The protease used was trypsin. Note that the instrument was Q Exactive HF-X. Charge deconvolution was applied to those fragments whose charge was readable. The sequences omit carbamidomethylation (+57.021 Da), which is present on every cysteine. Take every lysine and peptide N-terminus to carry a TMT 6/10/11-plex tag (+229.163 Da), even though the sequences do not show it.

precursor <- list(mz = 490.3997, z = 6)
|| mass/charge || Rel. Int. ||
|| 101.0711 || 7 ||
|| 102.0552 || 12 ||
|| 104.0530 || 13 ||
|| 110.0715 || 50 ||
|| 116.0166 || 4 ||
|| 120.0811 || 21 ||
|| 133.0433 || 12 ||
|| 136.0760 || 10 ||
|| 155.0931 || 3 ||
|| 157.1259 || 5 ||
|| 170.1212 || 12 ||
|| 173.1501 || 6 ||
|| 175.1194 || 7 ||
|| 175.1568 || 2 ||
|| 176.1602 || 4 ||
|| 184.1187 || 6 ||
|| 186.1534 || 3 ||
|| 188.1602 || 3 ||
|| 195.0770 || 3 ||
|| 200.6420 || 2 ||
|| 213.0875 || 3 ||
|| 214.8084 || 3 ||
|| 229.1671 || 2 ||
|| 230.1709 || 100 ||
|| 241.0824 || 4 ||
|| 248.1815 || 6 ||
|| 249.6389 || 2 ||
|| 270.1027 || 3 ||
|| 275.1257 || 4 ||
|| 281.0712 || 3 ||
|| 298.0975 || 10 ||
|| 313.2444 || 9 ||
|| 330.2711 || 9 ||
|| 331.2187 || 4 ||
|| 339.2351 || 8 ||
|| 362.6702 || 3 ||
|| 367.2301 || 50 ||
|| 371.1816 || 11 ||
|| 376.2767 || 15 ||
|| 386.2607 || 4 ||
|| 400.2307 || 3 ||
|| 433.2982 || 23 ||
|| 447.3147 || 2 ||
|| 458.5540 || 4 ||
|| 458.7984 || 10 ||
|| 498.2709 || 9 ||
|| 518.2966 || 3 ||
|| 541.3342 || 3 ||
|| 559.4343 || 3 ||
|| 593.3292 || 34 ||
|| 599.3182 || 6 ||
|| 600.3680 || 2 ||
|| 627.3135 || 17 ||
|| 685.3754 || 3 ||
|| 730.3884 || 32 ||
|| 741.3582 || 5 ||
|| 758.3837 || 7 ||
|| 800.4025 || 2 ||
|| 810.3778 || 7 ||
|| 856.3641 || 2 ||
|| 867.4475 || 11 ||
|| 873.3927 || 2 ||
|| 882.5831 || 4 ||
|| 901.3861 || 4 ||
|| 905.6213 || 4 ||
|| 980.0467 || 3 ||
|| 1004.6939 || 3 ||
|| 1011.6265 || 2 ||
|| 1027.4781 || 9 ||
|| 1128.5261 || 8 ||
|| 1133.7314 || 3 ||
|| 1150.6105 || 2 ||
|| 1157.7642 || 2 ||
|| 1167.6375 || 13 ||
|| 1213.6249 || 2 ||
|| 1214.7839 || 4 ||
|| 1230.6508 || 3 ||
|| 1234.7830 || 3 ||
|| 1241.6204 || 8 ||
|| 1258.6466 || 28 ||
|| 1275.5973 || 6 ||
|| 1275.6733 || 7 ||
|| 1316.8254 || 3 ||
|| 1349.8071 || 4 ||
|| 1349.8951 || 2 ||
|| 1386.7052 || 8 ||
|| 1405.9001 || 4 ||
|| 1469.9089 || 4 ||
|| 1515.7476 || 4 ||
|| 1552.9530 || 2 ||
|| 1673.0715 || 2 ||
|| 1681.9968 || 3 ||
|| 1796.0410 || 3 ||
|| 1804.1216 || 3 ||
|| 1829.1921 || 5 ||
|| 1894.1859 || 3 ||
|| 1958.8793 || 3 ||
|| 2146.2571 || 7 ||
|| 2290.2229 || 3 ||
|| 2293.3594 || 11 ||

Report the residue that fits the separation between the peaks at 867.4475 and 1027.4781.
Measured gap 160.0306 versus residue mass 160.0306: a match to cysteine (C) with carbamidomethylation.

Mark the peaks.
376.2767  y1 +K
433.2982  y2 +G
593.3292  y3 +C
730.3884  y4 +H
867.4475  y5 +H
1027.4781  y6 +C
1128.5261  y7 +T
1275.5973  y8 +F
367.2301  b1 +H
184.1187  b1++
498.2709  b2 +M
249.6389  b2++
627.3135  b3 +E
741.3582  b4 +N
371.1816  b4++
901.3861  b5 +C
1258.6466  b6 +K
1386.7052  b7 +Q
1515.7476  b8 +E
758.3837  b8++
362.6702  b4-NH3++
1241.6204  b6-NH3
339.2351  a1
599.3182  a3
873.3927  a5
1230.6508  a6
270.1027  internal CH-CO
275.1257  internal HH
298.0975  internal CH
518.2966  internal CK
101.0711  immonium Q
102.0552  immonium E
104.0530  immonium M
110.0715  immonium H
120.0811  immonium F
133.0433  immonium C(cam)
230.1709  cleaved tag

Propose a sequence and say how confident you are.
* HMENCKQEM[Oxidation]FTCHHCGK | 0.99

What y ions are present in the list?
y1, y2, y3, y4, y5, y6, y7 and y8.

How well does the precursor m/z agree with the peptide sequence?
Computed m/z 490.4003, giving -1.2 ppm error.

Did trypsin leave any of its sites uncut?
Count: 1. Location: after K6.